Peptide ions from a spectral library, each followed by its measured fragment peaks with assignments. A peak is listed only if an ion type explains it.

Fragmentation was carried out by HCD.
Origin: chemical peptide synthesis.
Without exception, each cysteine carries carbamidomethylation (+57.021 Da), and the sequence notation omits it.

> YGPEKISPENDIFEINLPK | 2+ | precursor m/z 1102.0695
120.081=150 (F immonium);129.102=545 (y1-H2O);
130.086=76 (y1-NH3);136.076=113 (Y immonium);
147.113=226 (y1);226.155=200 (y2-H2O);
244.166=999 (y2);284.124=329 (GPE internal);
318.145=96 (b3);337.188=91 (PEK-H2O internal);
341.147=105 (PEN internal);343.160=96 (NDI internal);
355.198=389 (PEK internal);357.176=72 (EIN internal);
357.249=94 (y3);390.203=90 (IFE internal);
412.220=183 (GPEK internal);419.192=127 (a4);
429.177=51 (b4-H2O);447.189=177 (b4);
454.267=64 (y4-NH3);456.172=528 (PEND internal);
468.282=53 (PEKI internal);471.294=106 (y4);
555.314=61 (PEKIS internal);569.260=131 (PENDI internal);
575.284=108 (b5);584.377=112 (y5);
615.787=191 (b11++);660.370=66 (a6);
670.356=279 (b6-H2O);688.365=225 (b6);
716.327=78 (PENDIF internal);757.391=70 (b7-H2O);
775.394=201 (b7);1230.564=102 (b11)
Match confidence: secure, 99%

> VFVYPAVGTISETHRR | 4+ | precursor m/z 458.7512
110.071=23 (H immonium);120.081=139 (F immonium);
136.076=103 (Y immonium);141.102=21 (PA-CO internal);
169.097=51 (PA internal);173.128=25 (IS-CO internal);
175.119=61 (y1);201.123=21 (IS internal);
219.149=138 (a2);247.144=150 (b2);
268.166=34 (PAV internal);332.161=45 (YPA internal);
346.213=158 (b3);393.204=116 (y6++);
410.206=33 (FVY internal);431.230=34 (VYPA internal);
441.909=82 (y12+++);449.746=150 (y7++);
481.281=58 (a4);500.271=153 (y8++);
509.276=119 (b4);519.776=136 (y9-H2O++);
528.781=999 (y9++);569.312=106 (y10-H2O++);
578.316=384 (y10++);604.827=51 (y11-H2O++);
606.325=54 (b5);613.834=118 (y11++);
649.374=29 (a6);653.354=92 (y12-H2O++);
662.360=191 (y12++);677.365=139 (b6);
743.885=43 (y13++);768.376=29 (y6-NH3)
Match confidence: secure, 99%